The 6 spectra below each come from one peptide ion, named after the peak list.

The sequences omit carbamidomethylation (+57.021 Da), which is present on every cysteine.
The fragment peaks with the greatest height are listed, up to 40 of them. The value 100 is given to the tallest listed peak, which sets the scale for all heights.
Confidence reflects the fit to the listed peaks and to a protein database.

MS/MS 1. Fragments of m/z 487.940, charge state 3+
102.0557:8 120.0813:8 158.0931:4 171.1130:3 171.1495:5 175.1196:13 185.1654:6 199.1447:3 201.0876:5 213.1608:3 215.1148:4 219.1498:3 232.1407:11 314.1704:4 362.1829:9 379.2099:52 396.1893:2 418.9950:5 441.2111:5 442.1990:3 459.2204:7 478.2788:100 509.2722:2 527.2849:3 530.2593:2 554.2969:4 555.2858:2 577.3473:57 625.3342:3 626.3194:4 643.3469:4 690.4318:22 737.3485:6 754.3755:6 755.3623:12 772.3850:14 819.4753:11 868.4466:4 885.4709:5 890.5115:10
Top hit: LGSNSLAELVVFGR
Conf.: 0.99
Chemical formula: C65H108N18O20
Explained intensity: 94%
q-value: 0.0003
Fragment annotation: 175.12 = y1; 232.14 = y2; 379.21 = y3; 478.28 = y4; 577.35 = y5; 690.43 = y6; 819.48 = y7; 890.51 = y8; 171.11 = b2; 459.22 = b5; 643.35 = b7; 772.39 = b8; 885.47 = b9; 158.09 = y1-NH3; 215.11 = y2-NH3; 362.18 = y3-NH3; 441.21 = b5-H2O; 442.20 = b5-NH3; 554.30 = b6-H2O; 625.33 = b7-H2O; 626.32 = b7-NH3; 754.38 = b8-H2O; 755.36 = b8-NH3; 868.45 = b9-NH3; 171.15 = int VV-CO; 185.17 = int LV-CO; 199.14 = int VV; 201.09 = int AE; 213.16 = int LV; 314.17 = int LAE; 102.06 = Imm-E; 120.08 = Imm-F

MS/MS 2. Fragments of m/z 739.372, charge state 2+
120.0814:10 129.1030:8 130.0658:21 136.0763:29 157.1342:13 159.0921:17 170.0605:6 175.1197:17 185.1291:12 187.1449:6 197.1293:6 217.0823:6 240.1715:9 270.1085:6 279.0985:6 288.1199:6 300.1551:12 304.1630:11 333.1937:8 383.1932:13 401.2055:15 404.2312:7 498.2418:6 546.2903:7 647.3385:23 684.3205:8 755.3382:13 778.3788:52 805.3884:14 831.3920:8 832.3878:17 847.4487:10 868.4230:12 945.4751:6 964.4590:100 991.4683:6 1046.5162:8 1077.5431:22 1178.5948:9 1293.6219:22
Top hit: LADTLWMTIEER
Conf.: 0.99
Chemical formula: C65H104N16O21S
Explained intensity: 62%
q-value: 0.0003
Fragment annotation: 175.12 = y1; 304.16 = y2; 546.29 = y4; 647.34 = y5; 778.38 = y6; 964.46 = y7; 1077.54 = y8; 1178.59 = y9; 1293.62 = y10; 185.13 = b2; 300.16 = b3; 401.21 = b4; 383.19 = b4-H2O; 157.13 = a2; 217.08 = int DT; 270.11 = int ADT-H2O; 288.12 = int ADT; 159.09 = Imm-W

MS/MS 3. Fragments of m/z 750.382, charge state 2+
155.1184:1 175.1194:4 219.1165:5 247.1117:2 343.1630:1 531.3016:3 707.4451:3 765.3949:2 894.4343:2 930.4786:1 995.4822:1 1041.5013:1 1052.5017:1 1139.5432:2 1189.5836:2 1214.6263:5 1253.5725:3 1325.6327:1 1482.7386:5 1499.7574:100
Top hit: VGEGVQANVDEARR
Conf.: 0.90
Chemical formula: C60H102N22O23
Explained intensity: 79%
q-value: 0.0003
Fragment annotation: 175.12 = y1; 531.30 = y4; 930.48 = y8; 1214.63 = y11; 343.16 = b4; 1041.50 = y9-NH3; 1499.76 = precursor

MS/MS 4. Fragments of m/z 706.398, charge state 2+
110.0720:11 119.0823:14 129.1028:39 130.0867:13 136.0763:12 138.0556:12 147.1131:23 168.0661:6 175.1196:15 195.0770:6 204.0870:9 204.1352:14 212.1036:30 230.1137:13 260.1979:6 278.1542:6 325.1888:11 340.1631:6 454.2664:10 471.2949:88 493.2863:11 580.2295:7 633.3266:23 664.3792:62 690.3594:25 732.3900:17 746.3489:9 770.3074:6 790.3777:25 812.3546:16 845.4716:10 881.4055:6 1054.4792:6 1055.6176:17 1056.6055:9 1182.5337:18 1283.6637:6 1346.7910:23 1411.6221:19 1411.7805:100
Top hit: KNNPLLVGESGVGK
Conf.: 0.90
Chemical formula: C61H106N18O20
Explained intensity: 21%
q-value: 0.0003
Fragment annotation: 147.11 = y1; 204.14 = y2; 633.33 = y7; 732.39 = y8; 845.47 = y9; 1055.62 = y11; 129.10 = y1-H2O; 130.09 = y1-NH3; 340.16 = b3-NH3

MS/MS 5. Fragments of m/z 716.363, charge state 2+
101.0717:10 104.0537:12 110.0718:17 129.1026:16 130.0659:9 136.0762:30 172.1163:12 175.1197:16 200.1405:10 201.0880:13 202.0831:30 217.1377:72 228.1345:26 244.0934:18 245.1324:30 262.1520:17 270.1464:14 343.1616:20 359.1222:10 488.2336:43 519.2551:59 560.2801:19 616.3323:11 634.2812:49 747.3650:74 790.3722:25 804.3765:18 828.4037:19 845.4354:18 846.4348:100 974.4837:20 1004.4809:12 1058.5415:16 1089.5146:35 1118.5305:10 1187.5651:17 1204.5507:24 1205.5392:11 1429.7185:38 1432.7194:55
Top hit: MLENVQTKPATEA
Conf.: 0.90
Chemical formula: C60H102N16O22S
Explained intensity: 26%
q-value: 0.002
Fragment annotation: 488.23 = y5; 616.33 = y6; 845.44 = y8; 1058.54 = y10; 245.13 = b2; 201.09 = y2-H2O; 828.40 = y8-NH3; 217.14 = a2; 270.15 = int PAT; 343.16 = int ENV; 101.07 = Imm-Q; 104.05 = Imm-M

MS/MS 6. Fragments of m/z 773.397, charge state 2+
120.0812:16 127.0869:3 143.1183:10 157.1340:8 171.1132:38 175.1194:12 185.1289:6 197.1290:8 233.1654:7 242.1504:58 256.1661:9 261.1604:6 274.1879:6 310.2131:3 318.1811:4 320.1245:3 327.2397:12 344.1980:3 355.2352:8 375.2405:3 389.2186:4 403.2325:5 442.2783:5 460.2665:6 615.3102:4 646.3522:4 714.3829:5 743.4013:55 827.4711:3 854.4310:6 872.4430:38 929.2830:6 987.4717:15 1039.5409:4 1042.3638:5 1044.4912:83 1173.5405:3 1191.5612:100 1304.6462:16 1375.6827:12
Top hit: VAALFGDEPWWVR
Conf.: 0.99
Chemical formula: C75H104N18O18
Explained intensity: 92%
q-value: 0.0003
Fragment annotation: 175.12 = y1; 274.19 = y2; 460.27 = y3; 646.35 = y4; 743.40 = y5; 872.44 = y6; 987.47 = y7; 1044.49 = y8; 1191.56 = y9; 1304.65 = y10; 1375.68 = y11; 171.11 = b2; 242.15 = b3; 355.24 = b4; 854.43 = y6-H2O; 1173.54 = y9-H2O; 143.12 = a2; 327.24 = a4; 157.13 = int AL-CO; 185.13 = int AL; 233.17 = int LF-CO; 256.17 = int AAL; 261.16 = int LF; 318.18 = int LFG; 320.12 = int FGD; 389.22 = int ALFG; 403.23 = int AALF; 120.08 = Imm-F

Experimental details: Origin (species): Enterobacter cloacae. Proteins were cut into peptides with trypsin. Data acquired on Q Exactive Plus. Fragment peaks have been charge-reduced to 1+ wherever their charge could be determined.